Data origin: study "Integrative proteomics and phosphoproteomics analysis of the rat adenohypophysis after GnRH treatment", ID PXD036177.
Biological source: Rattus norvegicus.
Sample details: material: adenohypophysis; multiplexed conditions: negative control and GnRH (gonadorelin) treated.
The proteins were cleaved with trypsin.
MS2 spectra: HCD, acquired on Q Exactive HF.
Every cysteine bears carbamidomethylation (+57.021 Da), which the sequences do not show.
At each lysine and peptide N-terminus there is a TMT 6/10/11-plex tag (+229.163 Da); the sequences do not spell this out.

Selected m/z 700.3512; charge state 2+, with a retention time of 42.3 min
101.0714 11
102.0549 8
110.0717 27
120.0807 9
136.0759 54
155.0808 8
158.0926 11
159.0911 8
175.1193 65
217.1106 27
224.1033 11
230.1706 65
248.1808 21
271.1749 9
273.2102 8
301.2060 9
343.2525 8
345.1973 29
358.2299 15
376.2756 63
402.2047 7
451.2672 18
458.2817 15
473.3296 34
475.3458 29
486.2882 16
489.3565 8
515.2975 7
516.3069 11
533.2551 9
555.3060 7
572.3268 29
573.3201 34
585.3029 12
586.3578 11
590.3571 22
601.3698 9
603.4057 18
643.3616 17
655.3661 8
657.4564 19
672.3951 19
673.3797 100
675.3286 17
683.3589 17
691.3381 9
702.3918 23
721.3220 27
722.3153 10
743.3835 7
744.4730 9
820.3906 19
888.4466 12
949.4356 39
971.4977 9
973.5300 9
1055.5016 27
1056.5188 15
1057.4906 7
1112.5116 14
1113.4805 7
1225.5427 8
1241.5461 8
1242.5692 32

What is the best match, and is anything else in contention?
1. DGMGMVEYLR (confidence 99%)

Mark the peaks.
y1 (175.1193) | y3 (451.2672) | y9 (1055.5016) | b1 (345.1973) | b3 (533.2551) | b5 (721.3220) | b6 (820.3906) | b7 (949.4356) | y1-NH3 (158.0926) | y2-NH3 (271.1749) | p-H2O++ (691.3381) | imm. E (102.0549) | imm. Y (136.0759) | intact tag (230.1706)

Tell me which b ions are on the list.
b1, b3, b5, b6 and b7.

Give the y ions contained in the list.
y1, y3 and y9.